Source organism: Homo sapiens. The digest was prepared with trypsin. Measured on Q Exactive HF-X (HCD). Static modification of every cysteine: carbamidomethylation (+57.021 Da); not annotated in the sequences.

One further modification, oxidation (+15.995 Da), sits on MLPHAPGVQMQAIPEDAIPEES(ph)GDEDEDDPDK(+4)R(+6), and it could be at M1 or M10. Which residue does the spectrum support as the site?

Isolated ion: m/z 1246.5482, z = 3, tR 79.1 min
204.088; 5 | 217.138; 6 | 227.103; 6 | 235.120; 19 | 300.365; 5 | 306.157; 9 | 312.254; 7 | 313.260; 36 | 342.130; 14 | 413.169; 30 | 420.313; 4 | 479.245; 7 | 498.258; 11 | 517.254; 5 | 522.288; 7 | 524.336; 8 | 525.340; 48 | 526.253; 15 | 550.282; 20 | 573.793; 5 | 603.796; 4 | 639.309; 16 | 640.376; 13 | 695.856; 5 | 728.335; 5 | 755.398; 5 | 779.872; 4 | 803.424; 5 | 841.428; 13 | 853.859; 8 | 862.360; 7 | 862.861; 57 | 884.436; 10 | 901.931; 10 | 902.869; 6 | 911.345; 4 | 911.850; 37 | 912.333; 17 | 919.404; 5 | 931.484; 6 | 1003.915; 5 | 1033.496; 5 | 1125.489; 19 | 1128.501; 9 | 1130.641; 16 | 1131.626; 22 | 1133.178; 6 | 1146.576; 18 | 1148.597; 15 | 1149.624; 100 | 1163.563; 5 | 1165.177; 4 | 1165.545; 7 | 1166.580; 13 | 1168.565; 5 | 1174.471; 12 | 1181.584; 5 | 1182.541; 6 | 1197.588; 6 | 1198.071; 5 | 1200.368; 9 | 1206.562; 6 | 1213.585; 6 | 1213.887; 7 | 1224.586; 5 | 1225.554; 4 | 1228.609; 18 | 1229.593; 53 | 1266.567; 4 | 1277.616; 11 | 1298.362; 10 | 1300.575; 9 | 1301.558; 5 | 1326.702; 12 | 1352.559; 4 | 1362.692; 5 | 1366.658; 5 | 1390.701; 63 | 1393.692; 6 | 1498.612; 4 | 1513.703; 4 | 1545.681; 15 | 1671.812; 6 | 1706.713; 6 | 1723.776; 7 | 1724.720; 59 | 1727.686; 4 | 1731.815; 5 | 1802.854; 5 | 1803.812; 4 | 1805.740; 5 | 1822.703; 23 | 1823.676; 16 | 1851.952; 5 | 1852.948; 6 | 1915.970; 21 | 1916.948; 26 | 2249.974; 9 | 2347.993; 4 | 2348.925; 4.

The assignment to M10 agrees with b4 at 479.245, b5 at 550.282 and b9 at 931.484, while the assignment to M1 does not. The modification is placed on M10, which gives MLPHAPGVQM(ox)QAIPEDAIPEES(ph)GDEDEDDPDK(+4)R(+6).

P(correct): 0.99
Ion assignments: 217.138 = a2, 227.103 = int PE, 235.120 = int PH, 306.157 = int PHA, 313.260 = y2, 342.130 = int PED, 413.169 = int PEDA, 479.245 = b4, 522.288 = a5, 525.340 = y4, 526.253 = int PEDAI, 550.282 = b5, 603.796 = b11^2, 639.309 = b12^2, 640.376 = y5, 695.856 = b13^2, 755.398 = y6, 803.424 = b8, 862.861 = y15-H3PO4^2, 884.436 = y7, 901.931 = b17^2, 911.850 = y15^2, 919.404 = y16-H3PO4^2, 931.484 = b9, 1003.915 = y17^2, 1125.489 = y20-H3PO4^2, 1128.501 = y9, 1165.177 = y31^3, 1174.471 = y20^2, 1206.562 = b11, 1213.887 = parent-H3PO4^3, 1277.616 = b12, 1300.575 = y11, 1326.702 = b13-CH4SO, 1390.701 = b13, 1498.612 = y13-H3PO4, 1545.681 = y28-H3PO4^2, 1724.720 = y15-H3PO4, 1731.815 = b16, 1802.854 = b17, 1803.812 = y32^2, 1822.703 = y15, 1851.952 = b18-CH4SO, 1852.948 = b18-CH4SO isotope, 1915.970 = b18, 2249.974 = y20-H3PO4